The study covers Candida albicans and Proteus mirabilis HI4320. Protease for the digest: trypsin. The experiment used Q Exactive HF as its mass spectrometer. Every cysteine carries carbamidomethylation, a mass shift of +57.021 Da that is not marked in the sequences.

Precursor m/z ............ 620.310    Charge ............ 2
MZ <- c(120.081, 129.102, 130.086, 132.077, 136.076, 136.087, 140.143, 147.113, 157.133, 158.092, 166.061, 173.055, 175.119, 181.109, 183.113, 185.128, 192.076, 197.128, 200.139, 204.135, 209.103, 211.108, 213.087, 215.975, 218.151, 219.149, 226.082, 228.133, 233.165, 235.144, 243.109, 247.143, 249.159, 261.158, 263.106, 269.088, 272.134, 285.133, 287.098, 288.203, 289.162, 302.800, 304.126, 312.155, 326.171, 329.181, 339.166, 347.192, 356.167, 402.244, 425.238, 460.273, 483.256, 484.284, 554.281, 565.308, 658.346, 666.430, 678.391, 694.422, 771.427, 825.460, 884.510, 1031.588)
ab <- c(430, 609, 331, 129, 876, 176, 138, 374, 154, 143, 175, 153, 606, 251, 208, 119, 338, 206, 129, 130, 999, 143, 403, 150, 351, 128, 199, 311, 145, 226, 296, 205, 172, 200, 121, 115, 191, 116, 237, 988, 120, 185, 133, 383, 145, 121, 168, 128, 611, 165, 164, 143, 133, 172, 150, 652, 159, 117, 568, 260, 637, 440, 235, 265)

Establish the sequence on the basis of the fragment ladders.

The precursor ion (m/z 620.310, charge 2+) has a neutral mass of 1238.605 Da.

y ions in order from the C-terminus, measured from water plus a proton (19.018):
y1 175.119: +156.101 = R
y2 289.162: +114.043 = N
y3 402.244: +113.082 = L/I
y4 565.308: +163.064 = Y
y5 678.391: +113.083 = L/I
y6 825.460: +147.069 = F
Final y -> MH+: 414.15 = a gap of unknown composition

Take a proton (1.007) as the start and read the b series from the N-terminus:
b2 173.055: +172.048 = possibly D + G
b3 287.098: +114.043 = N

From b 287.098, y 825.460 and the neutral mass: 128.06 = Q

From these steps alone: <172.048>NQFLYLNR. L is written for L/I.

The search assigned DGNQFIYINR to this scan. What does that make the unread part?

172.048 Da is DG, whose residues add up to 172.048.
Peptide mass: 1238.604 Da (calculated).

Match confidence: high, 99%
Peaks accounted for: 175.119 = y1, 289.162 = y2, 402.244 = y3, 565.308 = y4, 678.391 = y5, 825.460 = y6, 173.055 = b2, 287.098 = b3, 158.092 = y1-NH3, 272.134 = y2-NH3, 554.281 = y9-NH3²⁺, 269.088 = b3-H2O, 120.081 = immonium F, 136.076 = immonium Y
Looks chimeric with: LNQLPDVIEAK [z=2] - 147.113 = y1, 218.151 = y2, 228.133 = b2, 347.192 = y3, 460.273 = y4, 771.427 = y7, 884.510 = y8